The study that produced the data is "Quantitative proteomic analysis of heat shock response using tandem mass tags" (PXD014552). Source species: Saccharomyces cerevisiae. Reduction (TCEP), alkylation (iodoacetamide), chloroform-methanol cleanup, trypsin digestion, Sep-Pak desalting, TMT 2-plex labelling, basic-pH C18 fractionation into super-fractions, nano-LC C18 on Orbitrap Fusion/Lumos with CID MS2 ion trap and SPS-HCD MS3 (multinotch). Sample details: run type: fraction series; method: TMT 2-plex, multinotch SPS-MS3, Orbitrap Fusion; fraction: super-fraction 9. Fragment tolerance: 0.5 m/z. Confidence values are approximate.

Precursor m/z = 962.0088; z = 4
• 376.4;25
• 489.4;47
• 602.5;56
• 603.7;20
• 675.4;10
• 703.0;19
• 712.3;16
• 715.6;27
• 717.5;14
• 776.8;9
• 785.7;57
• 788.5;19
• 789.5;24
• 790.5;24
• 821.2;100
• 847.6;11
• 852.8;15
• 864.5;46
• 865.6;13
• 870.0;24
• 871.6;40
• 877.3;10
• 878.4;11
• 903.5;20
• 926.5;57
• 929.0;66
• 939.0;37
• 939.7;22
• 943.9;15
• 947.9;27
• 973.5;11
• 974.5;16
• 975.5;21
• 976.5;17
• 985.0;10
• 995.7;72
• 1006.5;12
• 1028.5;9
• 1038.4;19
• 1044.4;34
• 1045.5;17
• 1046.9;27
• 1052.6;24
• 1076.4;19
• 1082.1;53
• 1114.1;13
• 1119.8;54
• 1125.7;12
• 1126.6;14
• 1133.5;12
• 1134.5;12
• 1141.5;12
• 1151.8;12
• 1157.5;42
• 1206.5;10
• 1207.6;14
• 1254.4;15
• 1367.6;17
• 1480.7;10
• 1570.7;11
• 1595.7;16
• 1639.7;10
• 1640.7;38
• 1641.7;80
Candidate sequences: unknown
Measured neutral mass: 3844.006 Da